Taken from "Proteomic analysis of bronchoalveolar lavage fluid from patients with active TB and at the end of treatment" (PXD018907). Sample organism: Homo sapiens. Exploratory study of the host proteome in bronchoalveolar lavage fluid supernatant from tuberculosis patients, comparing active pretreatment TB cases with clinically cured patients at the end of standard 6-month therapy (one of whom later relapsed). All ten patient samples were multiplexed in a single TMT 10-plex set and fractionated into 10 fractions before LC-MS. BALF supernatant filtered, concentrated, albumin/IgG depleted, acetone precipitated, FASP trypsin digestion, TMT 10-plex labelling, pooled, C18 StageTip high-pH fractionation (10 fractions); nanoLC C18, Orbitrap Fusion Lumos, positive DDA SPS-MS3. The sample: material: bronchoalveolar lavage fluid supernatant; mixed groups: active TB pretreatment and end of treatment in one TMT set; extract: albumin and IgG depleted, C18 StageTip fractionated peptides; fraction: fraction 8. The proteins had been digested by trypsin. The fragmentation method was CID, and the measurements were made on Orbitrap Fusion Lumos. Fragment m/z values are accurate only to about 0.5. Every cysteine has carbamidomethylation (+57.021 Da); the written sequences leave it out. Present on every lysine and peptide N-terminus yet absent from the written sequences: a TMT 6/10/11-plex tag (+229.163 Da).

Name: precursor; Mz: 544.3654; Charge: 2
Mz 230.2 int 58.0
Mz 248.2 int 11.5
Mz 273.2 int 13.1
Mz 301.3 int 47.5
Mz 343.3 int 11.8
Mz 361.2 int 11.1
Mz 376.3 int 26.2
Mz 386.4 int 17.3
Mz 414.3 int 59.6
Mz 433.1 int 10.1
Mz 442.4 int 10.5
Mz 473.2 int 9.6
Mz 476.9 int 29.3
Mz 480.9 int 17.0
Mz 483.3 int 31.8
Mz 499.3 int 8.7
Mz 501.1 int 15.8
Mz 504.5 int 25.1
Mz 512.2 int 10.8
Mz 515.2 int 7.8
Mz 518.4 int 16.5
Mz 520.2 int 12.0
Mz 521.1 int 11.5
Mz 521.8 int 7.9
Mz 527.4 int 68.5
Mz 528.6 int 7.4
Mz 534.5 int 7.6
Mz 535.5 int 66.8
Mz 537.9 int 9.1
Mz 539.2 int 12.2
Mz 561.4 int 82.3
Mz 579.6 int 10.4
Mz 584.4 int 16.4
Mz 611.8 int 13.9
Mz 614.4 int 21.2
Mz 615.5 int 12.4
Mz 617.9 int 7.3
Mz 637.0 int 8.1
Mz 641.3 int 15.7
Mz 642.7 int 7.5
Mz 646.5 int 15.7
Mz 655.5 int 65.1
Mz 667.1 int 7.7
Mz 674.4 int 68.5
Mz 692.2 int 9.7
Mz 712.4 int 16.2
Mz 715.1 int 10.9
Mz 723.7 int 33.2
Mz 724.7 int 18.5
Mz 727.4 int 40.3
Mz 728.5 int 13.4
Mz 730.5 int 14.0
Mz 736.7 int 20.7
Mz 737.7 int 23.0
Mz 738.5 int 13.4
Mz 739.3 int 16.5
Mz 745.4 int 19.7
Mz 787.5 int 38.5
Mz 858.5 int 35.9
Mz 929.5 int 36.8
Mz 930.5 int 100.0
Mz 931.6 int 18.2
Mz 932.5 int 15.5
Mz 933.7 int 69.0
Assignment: AILGGAK [0.99]
PTMs: only the fixed ones
Chemical formula: C44[13C]8H92N10[15N]2O12
Calculated mass: 1086.7167 Da
Backbone bonds with an ion: 6 of 6
Neutral mass: 1086.716 Da
Peak labels: 273.2 a1, 301.3 b1, 376.3 y1, 386.4 a2, 414.3 b2, 499.3 a3, 504.5 y3, 527.4 b3, 535.5 parent-H2O 2+, 561.4 y4, 584.4 b4, 641.3 b5, 674.4 y5, 712.4 b6, 787.5 y6